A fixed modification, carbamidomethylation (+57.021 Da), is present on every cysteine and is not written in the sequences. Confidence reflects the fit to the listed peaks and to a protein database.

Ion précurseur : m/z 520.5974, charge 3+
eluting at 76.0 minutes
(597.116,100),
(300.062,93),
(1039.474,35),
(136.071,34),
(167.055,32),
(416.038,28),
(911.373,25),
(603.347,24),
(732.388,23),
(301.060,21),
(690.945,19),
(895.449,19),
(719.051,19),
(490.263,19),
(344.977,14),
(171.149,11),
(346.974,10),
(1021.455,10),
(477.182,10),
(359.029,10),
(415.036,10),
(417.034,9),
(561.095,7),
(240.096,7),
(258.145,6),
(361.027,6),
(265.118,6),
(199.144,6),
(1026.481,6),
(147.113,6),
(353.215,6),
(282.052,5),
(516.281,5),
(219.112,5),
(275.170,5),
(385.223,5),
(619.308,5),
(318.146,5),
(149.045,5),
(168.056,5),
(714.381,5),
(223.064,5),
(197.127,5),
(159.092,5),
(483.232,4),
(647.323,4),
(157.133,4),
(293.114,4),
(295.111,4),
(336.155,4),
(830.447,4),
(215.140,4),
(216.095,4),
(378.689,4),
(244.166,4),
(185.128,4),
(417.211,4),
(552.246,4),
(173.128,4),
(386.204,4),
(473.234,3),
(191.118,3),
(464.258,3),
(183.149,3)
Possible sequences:
* VVATYMYELSQQK | 99%
PTMs: none
Precursor mass error: +0.2 ppm
Explained intensity: 20%
Bond coverage: 8 of 12
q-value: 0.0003
Observed mass: 1558.770 Da
Order taken from the database: A3-Y5, S10-Q11
Marked peaks: y1 = 147.113 | y2 = 275.170 | y4 = 490.263 | y5 = 603.347 | y6 = 732.388 | y7 = 895.449 | y8 = 1026.481 | b2 = 199.144 | y2-NH3 = 258.145 | y3-NH3 = 386.204 | y4-NH3 = 473.234 | y6-H2O = 714.381 | b4-H2O = 353.215 | b5-H2O = 516.281 | b6-H2O = 647.323 | a2 = 171.149

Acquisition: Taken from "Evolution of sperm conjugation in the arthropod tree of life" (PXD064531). The sample: organism: Cuerna striata; material: spermatostyles (pooled from several males); extract: SDS-PAGE gel slice, in-gel tryptic digest; fraction: gel slice 3. Proteins were cut into peptides with trypsin. Data were collected on Orbitrap Fusion Lumos.